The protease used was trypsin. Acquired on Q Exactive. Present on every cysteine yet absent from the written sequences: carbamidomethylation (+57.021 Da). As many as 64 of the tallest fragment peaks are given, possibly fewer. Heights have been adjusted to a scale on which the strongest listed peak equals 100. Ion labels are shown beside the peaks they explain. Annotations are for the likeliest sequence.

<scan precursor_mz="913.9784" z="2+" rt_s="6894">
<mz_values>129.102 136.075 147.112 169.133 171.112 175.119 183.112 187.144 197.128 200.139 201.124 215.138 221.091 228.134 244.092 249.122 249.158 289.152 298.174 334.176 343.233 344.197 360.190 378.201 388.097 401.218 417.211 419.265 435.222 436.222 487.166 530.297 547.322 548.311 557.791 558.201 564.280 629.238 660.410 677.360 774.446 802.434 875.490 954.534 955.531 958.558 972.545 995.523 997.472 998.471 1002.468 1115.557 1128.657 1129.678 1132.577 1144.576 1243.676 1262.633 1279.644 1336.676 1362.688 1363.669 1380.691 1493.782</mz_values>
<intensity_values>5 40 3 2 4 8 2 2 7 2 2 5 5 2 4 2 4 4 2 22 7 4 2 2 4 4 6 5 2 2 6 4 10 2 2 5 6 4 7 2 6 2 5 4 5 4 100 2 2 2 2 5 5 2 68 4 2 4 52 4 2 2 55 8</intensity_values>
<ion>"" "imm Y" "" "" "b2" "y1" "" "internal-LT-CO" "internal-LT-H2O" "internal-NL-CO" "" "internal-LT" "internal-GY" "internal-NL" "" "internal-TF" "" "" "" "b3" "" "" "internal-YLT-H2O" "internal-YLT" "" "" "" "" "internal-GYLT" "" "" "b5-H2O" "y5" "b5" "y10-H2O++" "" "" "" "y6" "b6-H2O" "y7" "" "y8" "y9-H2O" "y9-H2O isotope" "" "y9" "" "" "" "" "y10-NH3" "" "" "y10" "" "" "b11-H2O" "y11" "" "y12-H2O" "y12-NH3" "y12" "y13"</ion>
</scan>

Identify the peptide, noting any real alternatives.
LGYLTFCPTNLGTTLR
Reliability: very high, 99%

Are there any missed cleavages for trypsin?
Missed cleavages: none.

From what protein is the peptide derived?
E2.7.3.3 (MEDL_52161, A0A8S3U7C5), residues 258 to 273.